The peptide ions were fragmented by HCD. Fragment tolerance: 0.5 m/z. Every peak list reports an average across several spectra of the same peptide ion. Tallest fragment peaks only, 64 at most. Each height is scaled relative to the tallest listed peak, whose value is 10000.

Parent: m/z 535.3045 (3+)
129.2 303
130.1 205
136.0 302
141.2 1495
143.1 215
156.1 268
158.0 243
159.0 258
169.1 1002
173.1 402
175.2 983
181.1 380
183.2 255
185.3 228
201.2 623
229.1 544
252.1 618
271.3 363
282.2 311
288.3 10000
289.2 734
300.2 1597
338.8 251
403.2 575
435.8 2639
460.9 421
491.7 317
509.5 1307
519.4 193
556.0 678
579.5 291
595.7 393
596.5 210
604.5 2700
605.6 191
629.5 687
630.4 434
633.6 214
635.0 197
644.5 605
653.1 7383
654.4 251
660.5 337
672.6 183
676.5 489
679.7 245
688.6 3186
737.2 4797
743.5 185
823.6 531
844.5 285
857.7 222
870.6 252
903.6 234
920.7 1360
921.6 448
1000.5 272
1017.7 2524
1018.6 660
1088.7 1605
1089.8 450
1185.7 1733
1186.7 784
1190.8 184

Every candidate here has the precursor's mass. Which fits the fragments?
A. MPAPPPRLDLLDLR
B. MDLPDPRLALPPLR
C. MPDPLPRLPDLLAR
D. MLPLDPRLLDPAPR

Choose A, MPAPPPRLDLLDLR. b and y ions matched in the spectrum: 13 for A, 5 for B, 10 for C and 3 for D.

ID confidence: 99%
What each peak is: {"y2": 288.3, "y11++": 653.1, "y13++": 737.2, "y12++": 688.6, "y10++": 604.5, "y11+++": 435.8, "b10": 1088.7, "b3": 300.2, "y1": 175.2, "y5": 629.5, "y9++": 556.0, "a2": 201.2, "y3": 403.2, "b2": 229.1, "b10 isotope": 1089.8, "y2-NH3": 271.3, "b3-H2O": 282.2, "y7": 857.7}